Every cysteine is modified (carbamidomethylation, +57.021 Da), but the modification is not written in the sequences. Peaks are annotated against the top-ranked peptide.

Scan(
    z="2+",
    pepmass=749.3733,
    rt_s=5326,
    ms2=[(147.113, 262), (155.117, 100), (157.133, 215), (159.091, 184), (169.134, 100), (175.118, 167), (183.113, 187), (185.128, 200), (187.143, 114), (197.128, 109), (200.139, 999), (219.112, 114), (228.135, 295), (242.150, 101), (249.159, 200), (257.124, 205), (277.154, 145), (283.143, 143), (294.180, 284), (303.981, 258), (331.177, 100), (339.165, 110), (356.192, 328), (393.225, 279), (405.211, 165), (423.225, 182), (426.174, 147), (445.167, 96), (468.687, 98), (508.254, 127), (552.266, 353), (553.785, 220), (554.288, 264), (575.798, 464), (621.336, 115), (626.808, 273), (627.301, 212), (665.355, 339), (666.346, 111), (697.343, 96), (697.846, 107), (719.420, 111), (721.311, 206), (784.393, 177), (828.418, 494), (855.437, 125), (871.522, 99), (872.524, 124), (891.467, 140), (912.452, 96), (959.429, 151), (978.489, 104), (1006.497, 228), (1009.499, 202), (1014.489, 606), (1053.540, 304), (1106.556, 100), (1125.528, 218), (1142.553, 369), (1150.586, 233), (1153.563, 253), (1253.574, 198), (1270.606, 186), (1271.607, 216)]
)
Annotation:
- y1, 147.113
- imm. W, 159.091
- a2, 200.139
- b2, 228.135
- int. LQ, 242.150
- int. QQ, 257.124
- y2-NH3, 277.154
- y2, 294.180
- b3-NH3, 339.165
- b3, 356.192
- y3-H2O, 405.211
- y3, 423.225
- y4, 552.266
- y9-H2O^2, 626.808
- y9-NH3^2, 627.301
- y5, 665.355
- y6, 828.418
- y7, 1014.489
- y8-NH3, 1125.528
- y8, 1142.553
- y9-NH3, 1253.574
- y9, 1270.606
- y9+i, 1271.607
Proposed peptides: {"NLQQWYIEEFK": "very high"}
Modifications: none | Calculated mass: 1496.7300 Da | Cleavages seen: 9 of 10 | Protein's organism: Bos taurus

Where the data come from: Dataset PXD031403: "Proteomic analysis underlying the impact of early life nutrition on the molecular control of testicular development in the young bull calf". Sample from Bos taurus. The protease here was trypsin. For these measurements the instrument was Q Exactive and fragmentation was done by HCD.